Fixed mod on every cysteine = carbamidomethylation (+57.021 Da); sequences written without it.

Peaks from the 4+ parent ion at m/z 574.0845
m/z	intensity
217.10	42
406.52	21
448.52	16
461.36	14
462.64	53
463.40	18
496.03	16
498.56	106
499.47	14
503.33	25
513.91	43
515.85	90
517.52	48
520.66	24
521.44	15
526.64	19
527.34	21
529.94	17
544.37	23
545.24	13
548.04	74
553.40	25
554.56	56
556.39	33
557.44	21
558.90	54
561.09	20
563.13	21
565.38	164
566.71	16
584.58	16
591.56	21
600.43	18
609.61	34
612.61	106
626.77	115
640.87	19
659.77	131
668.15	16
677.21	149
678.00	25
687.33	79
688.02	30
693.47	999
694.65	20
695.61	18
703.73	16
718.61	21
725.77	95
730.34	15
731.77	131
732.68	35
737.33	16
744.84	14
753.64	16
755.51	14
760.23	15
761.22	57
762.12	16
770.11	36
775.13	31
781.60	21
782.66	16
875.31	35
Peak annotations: b2 217.10; y9(2+) 498.56; y10(2+) 548.04; y11(2+) 612.61; y16(3+) 626.77; y17(3+) 659.77; y12(2+) 677.21; y18(3+) 693.47; y19-18(3+) or y19-17(3+) 725.77; y19(3+) 731.77; y13(2+) 770.11; y15(2+) 875.31
Top hit: TDTVKPLWEEVAIVKPQLVK (0.99)
Chemical formula: C107H177N25O30
Precursor error: -0.2 ppm
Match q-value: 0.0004
Measured neutral mass: 2292.309 Da
Order not fixed by the main ion series: P6-L7, A12-K20

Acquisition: The material is from Magallana gigas. Experimental condition: material: gill mitochondria; extract: phosphoprotein-enriched mitochondrial proteins. Enzyme used for proteolysis: trypsin. MS2 resolution: low (0.5 m/z tolerance).